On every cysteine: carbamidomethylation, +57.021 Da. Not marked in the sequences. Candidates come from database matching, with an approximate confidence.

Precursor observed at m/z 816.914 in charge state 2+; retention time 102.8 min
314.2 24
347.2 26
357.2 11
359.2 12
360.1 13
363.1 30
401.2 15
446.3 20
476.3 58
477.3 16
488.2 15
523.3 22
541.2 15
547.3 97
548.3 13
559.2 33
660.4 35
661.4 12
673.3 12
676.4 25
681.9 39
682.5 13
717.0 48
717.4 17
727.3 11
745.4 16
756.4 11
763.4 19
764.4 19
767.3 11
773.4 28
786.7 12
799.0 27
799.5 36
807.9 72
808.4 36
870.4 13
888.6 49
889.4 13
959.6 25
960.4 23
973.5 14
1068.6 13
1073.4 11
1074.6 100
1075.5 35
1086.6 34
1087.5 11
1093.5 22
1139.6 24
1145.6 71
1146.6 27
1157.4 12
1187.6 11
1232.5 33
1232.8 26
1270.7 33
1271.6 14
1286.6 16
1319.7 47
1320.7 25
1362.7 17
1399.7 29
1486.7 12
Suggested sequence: AELSSADADLIAELSK
Assignment confidence: almost certain, 99%
Mods: none | Theoretical neutral mass: 1631.8254 Da | Intensity explained: 67% | Bonds covered: 14 of 15 | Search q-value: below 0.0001 | From protein: Uncharacterized protein (AB1Y20_007723, A0AB34IVP7) | Organism: Prymnesium parvum | Order not shown by the fragments: A1-E2
Labelled peaks:
ion	m/z
b3	314.2
y3	347.2
b4	401.2
y4	476.3
y4 iso1	477.3
b5	488.2
b6-H2O	541.2
y5	547.3
y5 iso1	548.3
b6	559.2
y6	660.4
y6 iso1	661.4
y14²⁺	717.0
b8-H2O	727.3
b8	745.4
y7-NH3	756.4
y7	773.4
p-H2O²⁺	807.9
y8	888.6
y8 iso1	889.4
y9	959.6
b10	973.5
b11-H2O	1068.6
y10	1074.6
y10 iso1	1075.5
b11	1086.6
b11 iso1	1087.5
b12-H2O	1139.6
y11	1145.6
y11 iso1	1146.6
y12	1232.5
b13	1286.6
y13	1319.7
y13 iso1	1320.7
b14	1399.7
b15	1486.7

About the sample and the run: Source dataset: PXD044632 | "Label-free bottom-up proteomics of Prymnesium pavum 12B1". Sample origin: Prymnesium parvum. Recorded for this sample: strain: 12B1; material: lyophilized cell pellet; extract: tryptic peptides (urea/SDS lysate). The protein sample was treated with trypsin for digestion. Instrument: Orbitrap Fusion (fragmentation by CID). MS2 resolution: low (0.5 m/z tolerance).